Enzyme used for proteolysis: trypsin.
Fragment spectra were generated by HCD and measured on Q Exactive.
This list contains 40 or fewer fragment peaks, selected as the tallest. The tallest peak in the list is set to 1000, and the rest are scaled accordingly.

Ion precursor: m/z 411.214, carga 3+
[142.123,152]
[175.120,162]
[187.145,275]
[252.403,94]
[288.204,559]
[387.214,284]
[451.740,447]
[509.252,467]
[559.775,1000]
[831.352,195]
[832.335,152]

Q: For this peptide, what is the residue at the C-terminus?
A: R, that is, arginine.

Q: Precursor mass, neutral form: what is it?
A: The calculation (m/z − 1.00728) × 3 returns 1230.620 Da.

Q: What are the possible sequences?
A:
1. LTDEERAEIR 0.99

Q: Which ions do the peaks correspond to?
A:
175.120  y1
187.145  a2
288.204  y2
387.214  y6^2+
451.740  y7^2+
509.252  y8^2+
559.775  y9^2+

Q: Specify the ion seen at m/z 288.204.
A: m/z 288.204 is due to y2, that is, the last 2 residues (IR), charge 1+.

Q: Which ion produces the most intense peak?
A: It is y9^2+ at m/z 559.775: the last 9 residues (TDEERAEIR), charge 2+.